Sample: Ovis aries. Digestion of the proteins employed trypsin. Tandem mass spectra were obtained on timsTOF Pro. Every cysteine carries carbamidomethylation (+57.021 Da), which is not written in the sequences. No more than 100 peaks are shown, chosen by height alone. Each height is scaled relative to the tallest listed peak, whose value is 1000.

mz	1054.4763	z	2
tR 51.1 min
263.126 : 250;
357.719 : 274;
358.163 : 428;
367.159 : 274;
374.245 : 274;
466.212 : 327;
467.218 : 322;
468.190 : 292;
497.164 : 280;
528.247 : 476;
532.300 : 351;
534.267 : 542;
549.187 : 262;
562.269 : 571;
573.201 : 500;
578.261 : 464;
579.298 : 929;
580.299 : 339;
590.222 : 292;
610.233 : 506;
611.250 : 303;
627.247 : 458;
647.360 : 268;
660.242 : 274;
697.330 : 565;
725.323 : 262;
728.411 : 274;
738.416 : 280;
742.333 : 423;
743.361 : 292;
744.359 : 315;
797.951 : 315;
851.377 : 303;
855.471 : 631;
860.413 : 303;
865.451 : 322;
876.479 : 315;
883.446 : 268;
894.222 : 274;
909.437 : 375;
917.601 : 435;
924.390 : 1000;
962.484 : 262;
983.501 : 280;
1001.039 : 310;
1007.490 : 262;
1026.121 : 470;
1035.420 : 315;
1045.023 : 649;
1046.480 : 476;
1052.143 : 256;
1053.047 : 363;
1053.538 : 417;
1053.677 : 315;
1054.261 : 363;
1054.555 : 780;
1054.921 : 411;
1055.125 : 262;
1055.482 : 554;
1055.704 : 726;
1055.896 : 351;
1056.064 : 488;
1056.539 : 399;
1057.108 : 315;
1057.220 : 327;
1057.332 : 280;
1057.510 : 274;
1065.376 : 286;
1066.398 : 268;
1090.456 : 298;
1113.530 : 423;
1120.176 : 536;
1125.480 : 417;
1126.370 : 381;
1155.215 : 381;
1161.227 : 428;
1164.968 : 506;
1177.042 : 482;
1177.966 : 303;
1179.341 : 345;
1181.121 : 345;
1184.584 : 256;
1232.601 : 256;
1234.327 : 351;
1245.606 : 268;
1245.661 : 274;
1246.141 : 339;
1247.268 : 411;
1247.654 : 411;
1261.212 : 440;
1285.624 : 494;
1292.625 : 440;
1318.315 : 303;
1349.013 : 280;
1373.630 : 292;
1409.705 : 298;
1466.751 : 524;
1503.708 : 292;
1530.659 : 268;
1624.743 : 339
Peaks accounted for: b4 466.212, b5-NH3 562.269, b5 579.298, b5 isotope 580.299, y5 627.247, b6-NH3 725.323, y8 924.390, b8 983.501, b10 1184.584, y14-H2O 1624.743
Candidates:
1. GFFNLYLQNSPEACDYGL - 0.90
Mods: only the fixed ones
Elemental formula: C96H134N22O30S
Error: +1.1 ppm
Matched intensity: 13%
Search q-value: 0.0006
Neutral mass: 2106.938 Da